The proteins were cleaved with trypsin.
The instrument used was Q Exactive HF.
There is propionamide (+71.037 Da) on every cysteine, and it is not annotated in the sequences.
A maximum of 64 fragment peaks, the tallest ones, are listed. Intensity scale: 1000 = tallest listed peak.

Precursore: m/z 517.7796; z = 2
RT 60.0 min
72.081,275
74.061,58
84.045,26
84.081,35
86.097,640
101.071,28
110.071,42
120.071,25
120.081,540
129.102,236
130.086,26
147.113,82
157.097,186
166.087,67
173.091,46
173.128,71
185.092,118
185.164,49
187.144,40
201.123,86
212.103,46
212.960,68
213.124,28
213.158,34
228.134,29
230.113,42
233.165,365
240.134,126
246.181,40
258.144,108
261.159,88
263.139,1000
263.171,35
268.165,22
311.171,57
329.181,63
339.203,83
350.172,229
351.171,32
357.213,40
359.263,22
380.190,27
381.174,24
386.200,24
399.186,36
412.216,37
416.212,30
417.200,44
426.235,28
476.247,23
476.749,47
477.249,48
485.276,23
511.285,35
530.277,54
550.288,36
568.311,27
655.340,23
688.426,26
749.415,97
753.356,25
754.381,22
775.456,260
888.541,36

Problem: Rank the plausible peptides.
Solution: GVTVQTVSPF 99%

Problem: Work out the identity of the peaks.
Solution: V immonium (72.081); T immonium (74.061); Q-NH3 immonium (84.045); Q immonium (101.071); F immonium (120.081); a2 (129.102); b2 (157.097); y1 (166.087); internal VT-CO (173.128); internal SP (185.092); internal VT (201.123); internal QT-H2O (212.103); internal VQ (228.134); internal QT (230.113); b3-H2O (240.134); b3 (258.144); y2 (263.139); internal TVQ-H2O (311.171); internal TVQ (329.181); b4-H2O (339.203); y3 (350.172); b4 (357.213); internal QTVS (416.212); b5 (485.276); y5 (550.288); b6-H2O (568.311)

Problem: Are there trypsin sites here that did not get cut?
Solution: The peptide contains none.